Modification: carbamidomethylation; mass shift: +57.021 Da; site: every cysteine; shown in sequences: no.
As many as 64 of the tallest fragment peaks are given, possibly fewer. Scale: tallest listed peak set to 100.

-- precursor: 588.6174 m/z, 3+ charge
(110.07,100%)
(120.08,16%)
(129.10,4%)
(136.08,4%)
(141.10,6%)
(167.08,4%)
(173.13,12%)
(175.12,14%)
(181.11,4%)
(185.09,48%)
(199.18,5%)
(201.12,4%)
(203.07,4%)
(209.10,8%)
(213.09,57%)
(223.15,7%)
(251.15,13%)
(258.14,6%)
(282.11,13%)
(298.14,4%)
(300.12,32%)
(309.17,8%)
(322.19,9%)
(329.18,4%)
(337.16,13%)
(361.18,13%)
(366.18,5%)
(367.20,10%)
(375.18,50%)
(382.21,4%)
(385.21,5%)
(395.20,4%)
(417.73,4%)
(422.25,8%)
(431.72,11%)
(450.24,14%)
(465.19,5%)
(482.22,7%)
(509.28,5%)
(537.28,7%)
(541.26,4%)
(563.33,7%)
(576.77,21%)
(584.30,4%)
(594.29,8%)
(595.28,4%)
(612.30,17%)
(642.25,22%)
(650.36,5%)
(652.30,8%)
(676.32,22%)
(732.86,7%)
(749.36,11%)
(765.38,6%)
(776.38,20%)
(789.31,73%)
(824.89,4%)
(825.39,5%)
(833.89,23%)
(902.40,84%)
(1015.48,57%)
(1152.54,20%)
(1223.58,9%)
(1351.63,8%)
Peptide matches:
* PDSIGAAHLIFCCFR - 99%
Elemental formula: C78H118N22O21S2; Theoretical neutral mass: 1762.8283 Da; Bonds covered: 13 of 14; Protein: Secreted Ly-6/uPAR-related protein 1 (SLURP1, P55000); Location: 82-96; Order not shown by the fragments: G5-A6
Interpreted peaks:
(110.07,100%) = immonium H
(120.08,16%) = immonium F
(129.10,4%) = n/a
(136.08,4%) = n/a
(141.10,6%) = n/a
(167.08,4%) = n/a
(173.13,12%) = internal SI-28
(175.12,14%) = y1
(181.11,4%) = internal AH-28
(185.09,48%) = a2
(199.18,5%) = n/a
(201.12,4%) = internal SI
(203.07,4%) = internal DS
(209.10,8%) = internal AH
(213.09,57%) = b2
(223.15,7%) = internal HL-28
(251.15,13%) = internal HL
(258.14,6%) = internal SIG
(282.11,13%) = b3-18
(298.14,4%) = n/a
(300.12,32%) = b3
(309.17,8%) = n/a
(322.19,9%) = y2
(329.18,4%) = internal SIGA
(337.16,13%) = internal GAAH
(361.18,13%) = n/a
(366.18,5%) = b8-18(2+)
(367.20,10%) = n/a
(375.18,50%) = b8(2+)
(382.21,4%) = n/a
(385.21,5%) = n/a
(395.20,4%) = n/a
(417.73,4%) = n/a
(422.25,8%) = n/a
(431.72,11%) = b9(2+)
(450.24,14%) = n/a
(465.19,5%) = y3-17
(482.22,7%) = y3
(509.28,5%) = n/a
(537.28,7%) = n/a
(541.26,4%) = b6
(563.33,7%) = n/a
(576.77,21%) = y8(2+)
(584.30,4%) = a7
(594.29,8%) = b7-18
(595.28,4%) = n/a
(612.30,17%) = b7
(642.25,22%) = y4
(650.36,5%) = n/a
(652.30,8%) = n/a
(676.32,22%) = y11(2+)
(732.86,7%) = y12(2+)
(749.36,11%) = b8
(765.38,6%) = n/a
(776.38,20%) = y13(2+)
(789.31,73%) = y5
(824.89,4%) = y14-18(2+)
(825.39,5%) = y14-18(2+) isotope
(833.89,23%) = y14(2+)
(902.40,84%) = y6
(1015.48,57%) = y7
(1152.54,20%) = y8
(1223.58,9%) = y9
(1351.63,8%) = y11

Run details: Sampled organism(s): Homo sapiens. Sample details: material: urine; clinical group: healthy; extract: protein fraction (ultrafiltration retentate, digested); fraction: fraction 6; method: LC-MS/MS, Q Exactive. Fragmentation technique: HCD.